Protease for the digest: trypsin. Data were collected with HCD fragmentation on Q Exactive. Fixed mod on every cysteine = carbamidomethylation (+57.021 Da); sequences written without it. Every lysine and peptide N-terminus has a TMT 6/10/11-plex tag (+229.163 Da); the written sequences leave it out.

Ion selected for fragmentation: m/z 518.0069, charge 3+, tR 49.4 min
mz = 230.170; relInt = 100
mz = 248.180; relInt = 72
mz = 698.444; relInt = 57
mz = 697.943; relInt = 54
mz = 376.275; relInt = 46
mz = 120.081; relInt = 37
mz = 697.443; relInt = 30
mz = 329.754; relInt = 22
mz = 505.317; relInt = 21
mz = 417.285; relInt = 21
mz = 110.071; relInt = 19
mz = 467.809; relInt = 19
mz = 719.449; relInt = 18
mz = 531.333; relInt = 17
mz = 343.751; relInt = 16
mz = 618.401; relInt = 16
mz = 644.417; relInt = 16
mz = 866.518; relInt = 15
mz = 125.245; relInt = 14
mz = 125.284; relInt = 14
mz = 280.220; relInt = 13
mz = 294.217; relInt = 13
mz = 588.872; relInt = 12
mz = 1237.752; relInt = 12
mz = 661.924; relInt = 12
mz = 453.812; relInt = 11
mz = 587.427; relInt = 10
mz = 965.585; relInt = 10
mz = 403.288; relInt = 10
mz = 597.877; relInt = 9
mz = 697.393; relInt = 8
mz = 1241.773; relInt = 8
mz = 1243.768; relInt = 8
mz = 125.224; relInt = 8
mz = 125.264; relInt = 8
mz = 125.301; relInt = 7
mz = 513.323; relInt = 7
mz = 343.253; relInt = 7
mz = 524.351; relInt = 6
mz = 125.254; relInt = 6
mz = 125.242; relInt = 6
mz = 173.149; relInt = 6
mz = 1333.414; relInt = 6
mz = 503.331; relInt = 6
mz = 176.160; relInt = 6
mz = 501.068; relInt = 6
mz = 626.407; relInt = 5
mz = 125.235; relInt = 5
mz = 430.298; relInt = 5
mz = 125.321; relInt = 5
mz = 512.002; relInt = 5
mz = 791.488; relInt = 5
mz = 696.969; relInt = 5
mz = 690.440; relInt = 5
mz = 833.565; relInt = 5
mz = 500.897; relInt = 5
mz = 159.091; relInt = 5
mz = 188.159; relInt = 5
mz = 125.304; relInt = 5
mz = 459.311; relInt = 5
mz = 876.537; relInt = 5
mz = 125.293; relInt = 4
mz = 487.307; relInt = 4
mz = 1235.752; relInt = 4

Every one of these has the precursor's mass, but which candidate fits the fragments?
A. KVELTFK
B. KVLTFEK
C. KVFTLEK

Candidate C: KVFTLEK. Number of matched b and y ions: 7 for A, 9 for B and 14 for C.

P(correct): 99%
Fragment matches:
whole tag: 230.17
y1: 376.28
imm F: 120.08
y2: 505.32
b3^2: 417.29
b4^2: 467.81
y4: 719.45
b2^2: 343.75
y3: 618.40
y5: 866.52
b1^2: 294.22
b6^2: 588.87
b1: 587.43
y6: 965.59
b5^2: 524.35
prec-H2O^3: 512.00
b3: 833.57
y2-H2O: 487.31